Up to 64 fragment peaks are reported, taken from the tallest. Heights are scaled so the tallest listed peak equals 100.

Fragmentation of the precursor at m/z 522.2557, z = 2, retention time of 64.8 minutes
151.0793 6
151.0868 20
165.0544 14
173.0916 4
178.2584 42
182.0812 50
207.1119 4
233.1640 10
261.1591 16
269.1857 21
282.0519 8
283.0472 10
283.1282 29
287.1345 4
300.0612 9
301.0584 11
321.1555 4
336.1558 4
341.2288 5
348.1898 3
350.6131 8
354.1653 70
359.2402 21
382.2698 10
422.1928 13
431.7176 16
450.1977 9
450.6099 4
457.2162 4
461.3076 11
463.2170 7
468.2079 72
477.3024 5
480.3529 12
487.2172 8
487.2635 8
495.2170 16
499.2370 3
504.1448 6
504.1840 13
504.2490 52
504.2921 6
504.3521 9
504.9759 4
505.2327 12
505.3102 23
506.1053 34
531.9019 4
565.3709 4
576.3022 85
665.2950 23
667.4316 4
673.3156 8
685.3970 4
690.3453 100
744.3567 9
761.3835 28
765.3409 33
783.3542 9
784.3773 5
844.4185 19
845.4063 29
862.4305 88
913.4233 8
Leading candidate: IFSDLNATY [confident]
Modifications: none
Intensity explained: 58%
Bonds covered: 7 of 8
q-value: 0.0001
Protein match: U2 snRNP-associated SURP motif-containing protein (U2SURP, O15042)
Precursor neutral mass: 1042.497 Da
Assigned peaks:
- b6+, 690.3453
- b8+, 862.4305
- b5+, 576.3022
- y4+, 468.2079
- y3+, 354.1653
- y1+, 182.0812
- y7-H2O+, 765.3409
- y2+, 283.1282
- b8-NH3+, 845.4063
- b7+, 761.3835
- b8-H2O+, 844.4185
- b2+, 261.1591
- a2+, 233.1640
- y4-H2O+, 450.1977
- y7+, 783.3542
- b7-NH3+, 744.3567
- b6-NH3+, 673.3156
- b4+, 463.2170
- y3-H2O+, 336.1558
- int. AT, 173.0916
- int. NAT, 287.1345
- b3+, 348.1898

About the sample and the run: Source species: Homo sapiens. The samples were not digested with a protease. Spectra were recorded on Orbitrap Fusion Lumos using CID fragmentation.